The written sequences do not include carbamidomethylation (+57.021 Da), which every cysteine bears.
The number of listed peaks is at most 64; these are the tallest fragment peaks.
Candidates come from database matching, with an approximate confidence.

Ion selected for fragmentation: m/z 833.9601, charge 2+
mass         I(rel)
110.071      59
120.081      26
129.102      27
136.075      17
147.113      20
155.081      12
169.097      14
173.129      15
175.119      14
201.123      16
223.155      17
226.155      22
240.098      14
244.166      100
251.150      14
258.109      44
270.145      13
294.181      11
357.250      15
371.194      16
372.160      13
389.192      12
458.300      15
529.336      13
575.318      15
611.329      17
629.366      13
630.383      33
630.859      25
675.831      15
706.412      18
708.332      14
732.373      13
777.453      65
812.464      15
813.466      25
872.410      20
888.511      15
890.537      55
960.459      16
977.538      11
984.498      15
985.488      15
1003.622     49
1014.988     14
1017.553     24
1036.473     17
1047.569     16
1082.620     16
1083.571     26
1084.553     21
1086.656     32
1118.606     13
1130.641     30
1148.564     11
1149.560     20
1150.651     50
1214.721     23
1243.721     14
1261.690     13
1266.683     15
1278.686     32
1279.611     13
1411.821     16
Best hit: TSSLQM(ox)LLFTATLPK
Confidence: secure, 99%
Could also be: n/a
Modified residues: oxidation on M6; Calculated monoisotopic mass: 1665.9011 Da; Precursor error: +2.7 ppm; Share of listed intensity explained: 45%; Protein match: DEAD/DEAH box helicase domain-containing protein (TGME49_309570, A0A125YHN4); Precursor neutral mass: 1665.906 Da
Explained peaks: 120.081 = immonium F, 129.102 = y_1-H2O, 147.113 = y_1, 226.155 = y_2-H2O, 244.166 = y_2, 258.109 = b_3-H2O, 357.250 = y_3, 371.194 = b_4-H2O, 458.300 = y_4, 529.336 = y_5, 630.383 = y_6, 630.859 = y_11-H2O^2+, 777.453 = y_7, 890.537 = y_8, 1003.622 = y_9, 1086.656 = y_10-CH4SO, 1150.651 = y_10, 1214.721 = y_11-CH4SO, 1261.690 = y_11-NH3

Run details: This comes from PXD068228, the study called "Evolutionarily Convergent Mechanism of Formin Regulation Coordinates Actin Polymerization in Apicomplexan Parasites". Derived from Toxoplasma gondii ME49. Sample conditions: strain: ME49; extract: in-gel tryptic digest. The sample was digested using trypsin. Acquisition instrument: Orbitrap Eclipse.